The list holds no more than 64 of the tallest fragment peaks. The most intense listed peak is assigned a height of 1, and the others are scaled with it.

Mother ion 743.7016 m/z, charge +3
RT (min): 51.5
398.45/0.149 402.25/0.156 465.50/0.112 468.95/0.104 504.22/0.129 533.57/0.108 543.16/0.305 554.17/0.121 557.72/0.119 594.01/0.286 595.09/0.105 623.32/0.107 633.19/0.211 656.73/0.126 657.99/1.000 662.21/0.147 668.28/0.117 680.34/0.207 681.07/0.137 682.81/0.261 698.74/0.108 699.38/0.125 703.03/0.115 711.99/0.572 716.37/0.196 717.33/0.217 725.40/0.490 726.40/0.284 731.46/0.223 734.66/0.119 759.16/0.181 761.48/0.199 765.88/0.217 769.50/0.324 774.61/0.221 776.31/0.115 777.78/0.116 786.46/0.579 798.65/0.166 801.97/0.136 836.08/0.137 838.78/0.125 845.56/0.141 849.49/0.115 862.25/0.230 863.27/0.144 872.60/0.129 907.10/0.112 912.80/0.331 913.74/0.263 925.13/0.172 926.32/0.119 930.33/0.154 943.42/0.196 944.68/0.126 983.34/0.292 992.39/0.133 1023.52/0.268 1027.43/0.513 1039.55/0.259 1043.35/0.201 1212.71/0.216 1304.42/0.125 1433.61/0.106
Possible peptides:
  NILM[Oxidation]GITGNIFNEYEVETR: near certain
Mass error: +2.1 ppm | Explained intensity: 30% | Bond coverage: 10 of 18 | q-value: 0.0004 | Observed mass: 2228.083 Da | Order taken from the database: N1-L3, M4-I6, G8-N9, F11-N12, E17-R19
Fragment annotation:
y4	504.22
y5	633.19
y7	925.13
y9++	594.01
y13++	786.46
y16++	944.68
b6	657.99
b7	759.16
b9	930.33
b9++	465.50
b10	1043.35
b12	1304.42
b13	1433.61
b13++	717.33
b16++	912.80
y7 iso1	926.32

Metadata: Organism of origin: Trichococcus patagoniensis. Recorded for this sample: strain: DSM 18806T; material: cells; treatment: growth at 30 °C; extract: French press lysate, in-gel tryptic digest; fraction: gel slice b. For digestion, trypsin was used. These are CID spectra acquired on LTQ Orbitrap. Fragment tolerance: 0.5 m/z.